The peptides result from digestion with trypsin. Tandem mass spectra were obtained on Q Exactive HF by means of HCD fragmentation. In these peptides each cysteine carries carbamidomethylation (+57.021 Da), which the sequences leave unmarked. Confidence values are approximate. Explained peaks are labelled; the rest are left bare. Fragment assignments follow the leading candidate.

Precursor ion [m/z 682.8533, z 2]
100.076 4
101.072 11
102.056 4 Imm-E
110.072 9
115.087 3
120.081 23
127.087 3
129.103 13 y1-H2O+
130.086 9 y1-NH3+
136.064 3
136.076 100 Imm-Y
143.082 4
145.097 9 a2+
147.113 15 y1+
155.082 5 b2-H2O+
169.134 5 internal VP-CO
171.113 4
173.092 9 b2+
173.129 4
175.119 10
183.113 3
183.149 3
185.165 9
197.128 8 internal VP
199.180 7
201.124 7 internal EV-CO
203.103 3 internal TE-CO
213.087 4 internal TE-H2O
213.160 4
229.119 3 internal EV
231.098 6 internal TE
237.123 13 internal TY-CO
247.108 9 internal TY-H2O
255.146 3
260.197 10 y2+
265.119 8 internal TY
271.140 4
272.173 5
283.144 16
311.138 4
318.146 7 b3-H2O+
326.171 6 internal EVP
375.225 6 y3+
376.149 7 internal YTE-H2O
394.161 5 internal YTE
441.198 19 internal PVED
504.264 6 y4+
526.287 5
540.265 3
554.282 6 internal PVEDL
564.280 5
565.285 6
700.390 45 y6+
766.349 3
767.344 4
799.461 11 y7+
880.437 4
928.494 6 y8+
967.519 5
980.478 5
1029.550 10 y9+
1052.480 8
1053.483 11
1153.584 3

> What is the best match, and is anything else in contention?
ATYTEVPVEDLK
Posterior probability: 99%

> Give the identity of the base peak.
m/z 136.076 is identified as Imm-Y, representing the immonium ion of tyrosine.